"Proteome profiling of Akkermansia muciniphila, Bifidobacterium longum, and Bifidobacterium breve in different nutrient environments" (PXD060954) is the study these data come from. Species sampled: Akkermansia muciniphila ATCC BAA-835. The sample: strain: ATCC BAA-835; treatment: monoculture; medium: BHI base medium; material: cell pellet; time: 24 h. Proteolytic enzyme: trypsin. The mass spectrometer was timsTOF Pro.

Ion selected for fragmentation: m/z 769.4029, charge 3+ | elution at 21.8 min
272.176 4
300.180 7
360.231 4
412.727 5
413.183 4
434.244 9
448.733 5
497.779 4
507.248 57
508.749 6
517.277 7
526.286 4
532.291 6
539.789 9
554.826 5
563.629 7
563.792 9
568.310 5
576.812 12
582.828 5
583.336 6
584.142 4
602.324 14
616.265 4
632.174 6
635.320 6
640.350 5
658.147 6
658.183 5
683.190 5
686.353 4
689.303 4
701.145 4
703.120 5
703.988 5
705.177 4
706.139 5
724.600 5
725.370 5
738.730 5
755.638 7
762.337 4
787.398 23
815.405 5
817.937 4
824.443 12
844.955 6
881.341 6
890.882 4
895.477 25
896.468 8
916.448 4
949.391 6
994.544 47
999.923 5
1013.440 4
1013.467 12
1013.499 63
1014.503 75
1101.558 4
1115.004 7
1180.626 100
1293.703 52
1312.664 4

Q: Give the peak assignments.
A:
602.324 y(5)
787.398 y(7)
916.448 y(8)
1013.499 y(9)
507.248 y(9) 2+
563.792 y(10) 2+
1312.664 y(11)
360.231 b(3)
725.370 b(7)
824.443 b(8)
412.727 b(8) 2+
895.477 b(9)
994.544 b(10)
497.779 b(10) 2+
1180.626 b(11)
1293.703 b(12)
896.468 y(17)-H2O 2+
1014.503 y(9) isotope

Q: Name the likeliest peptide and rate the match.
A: {"FLVHGGNVAVWIPENALQDAR": "confident"}

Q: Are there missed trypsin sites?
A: No missed sites.

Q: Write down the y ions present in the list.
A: y5, y7, y8, y9, y10 and y11.

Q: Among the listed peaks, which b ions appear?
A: b3, b7, b8, b9, b10, b11 and b12.